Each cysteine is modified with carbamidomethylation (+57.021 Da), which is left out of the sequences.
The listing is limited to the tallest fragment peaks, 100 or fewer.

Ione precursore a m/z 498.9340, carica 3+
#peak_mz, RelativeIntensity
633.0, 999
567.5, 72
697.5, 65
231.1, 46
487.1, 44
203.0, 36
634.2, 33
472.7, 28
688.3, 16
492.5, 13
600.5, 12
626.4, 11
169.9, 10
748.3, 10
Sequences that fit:
1. TEME[Methyl]NEFVLIKK (less likely, 25%)
2. TEMENE[Methyl]FVLIKK (less likely, 15%)
Fragment matches, taking the likeliest candidate: a2 203.0; b2 231.1; y9(2+) 567.5; y5 600.5; y10(2+) 633.0; y11(2+) 697.5; b6 748.3

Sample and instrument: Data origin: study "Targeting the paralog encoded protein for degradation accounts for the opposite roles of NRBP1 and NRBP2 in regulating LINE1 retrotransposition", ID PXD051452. The origin of the sample is Homo sapiens. Recorded for this sample: strain: MCF-7; material: cells; extract: immunoprecipitate, in-gel trypsin digest. Enzymatic digestion was performed using trypsin. Expect fragment mass errors of up to 0.5 m/z.